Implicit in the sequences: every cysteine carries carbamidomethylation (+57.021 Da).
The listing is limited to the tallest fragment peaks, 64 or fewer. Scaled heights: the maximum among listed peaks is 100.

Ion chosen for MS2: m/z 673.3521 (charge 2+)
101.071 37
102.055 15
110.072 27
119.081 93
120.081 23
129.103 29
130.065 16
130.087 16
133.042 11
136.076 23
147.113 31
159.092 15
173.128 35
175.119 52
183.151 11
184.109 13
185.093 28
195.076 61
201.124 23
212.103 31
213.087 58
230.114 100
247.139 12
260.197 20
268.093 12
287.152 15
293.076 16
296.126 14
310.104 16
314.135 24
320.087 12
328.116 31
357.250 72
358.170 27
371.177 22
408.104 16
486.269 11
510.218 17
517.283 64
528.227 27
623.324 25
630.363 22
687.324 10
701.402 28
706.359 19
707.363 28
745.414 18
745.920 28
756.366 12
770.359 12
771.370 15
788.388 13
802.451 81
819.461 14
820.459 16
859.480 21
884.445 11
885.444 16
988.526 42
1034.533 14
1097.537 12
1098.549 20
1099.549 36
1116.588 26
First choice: TQQWTAICPLK (firm)
Formula: C60H96N16O17S
Precursor error: +2.7 ppm
Intensity explained: 45%
Backbone bonds with an ion: 9 of 10
Precursor neutral mass: 1344.690 Da
Identified fragments:
101.071,immonium Q
129.103,y1-H2O
130.087,y1-NH3
133.042,immonium C(cam)
147.113,y1
159.092,immonium W
212.103,b2-H2O
213.087,b2-NH3
230.114,b2
260.197,y2
357.250,y3
358.170,b3
371.177,internal ICP
517.283,y4
630.363,y5
701.402,y6
802.451,y7
988.526,y8
1099.549,y9-NH3
1116.588,y9

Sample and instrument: Proteolysis was carried out with trypsin. Mass spectrometer Orbitrap Exploris 240, fragmentation HCD.